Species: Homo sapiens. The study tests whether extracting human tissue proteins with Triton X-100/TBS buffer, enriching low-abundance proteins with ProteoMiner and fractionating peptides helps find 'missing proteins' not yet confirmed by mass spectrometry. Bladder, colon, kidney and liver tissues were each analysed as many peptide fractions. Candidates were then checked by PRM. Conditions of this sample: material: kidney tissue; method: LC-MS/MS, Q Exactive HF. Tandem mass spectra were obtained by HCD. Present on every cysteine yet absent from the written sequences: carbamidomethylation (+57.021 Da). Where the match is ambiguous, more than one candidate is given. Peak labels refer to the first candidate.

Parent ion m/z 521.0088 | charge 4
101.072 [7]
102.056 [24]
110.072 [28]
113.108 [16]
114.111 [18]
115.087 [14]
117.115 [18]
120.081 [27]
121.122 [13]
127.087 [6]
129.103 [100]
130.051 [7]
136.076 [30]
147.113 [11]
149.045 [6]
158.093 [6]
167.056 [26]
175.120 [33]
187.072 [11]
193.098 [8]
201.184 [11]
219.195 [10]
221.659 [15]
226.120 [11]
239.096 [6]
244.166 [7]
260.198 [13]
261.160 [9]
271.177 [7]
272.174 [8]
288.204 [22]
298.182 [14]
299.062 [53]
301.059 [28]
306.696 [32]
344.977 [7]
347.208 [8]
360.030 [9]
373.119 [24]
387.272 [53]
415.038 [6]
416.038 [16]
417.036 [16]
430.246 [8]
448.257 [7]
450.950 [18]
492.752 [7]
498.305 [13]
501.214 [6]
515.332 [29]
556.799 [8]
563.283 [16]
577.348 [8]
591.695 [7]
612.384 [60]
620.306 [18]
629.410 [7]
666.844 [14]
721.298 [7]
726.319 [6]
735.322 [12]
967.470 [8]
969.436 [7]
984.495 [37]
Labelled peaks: 101.072 [immonium Q] | 102.056 [immonium E] | 120.081 [immonium F] | 136.076 [immonium Y] | 158.093 [y1-NH3] | 175.120 [y1] | 187.072 [int. GE] | 226.120 [int. PQ] | 271.177 [y2-NH3] | 288.204 [y2] | 298.182 [y5-NH3++] | 306.696 [y5++] | 347.208 [b3] | 373.119 [int. PCD] | 387.272 [y3] | 430.246 [b4-H2O] | 448.257 [b4] | 492.752 [y8++] | 498.305 [y4-NH3] | 501.214 [int. KPCD] | 515.332 [y4] | 556.799 [y9++] | 563.283 [b5] | 612.384 [y5] | 620.306 [b6] | 666.844 [y11++] | 726.319 [b13-H2O++] | 735.322 [b13++] | 967.470 [y8-NH3] | 969.436 [b9] | 984.495 [y8]
Peptide: KFATDGEGYKPCDPQVIR
How sure: firm, 99%
PTMs: only the fixed ones | Calculated mass: 2080.0048 Da | Precursor error: +0.6 ppm | Matched intensity: 52% | Backbone bonds with an ion: 12 of 17 | Protein's organism: Homo sapiens | Precursor neutral mass: 2080.006 Da | Residues whose order the peaks leave open: K1-A3, G8-Y9, P11-D13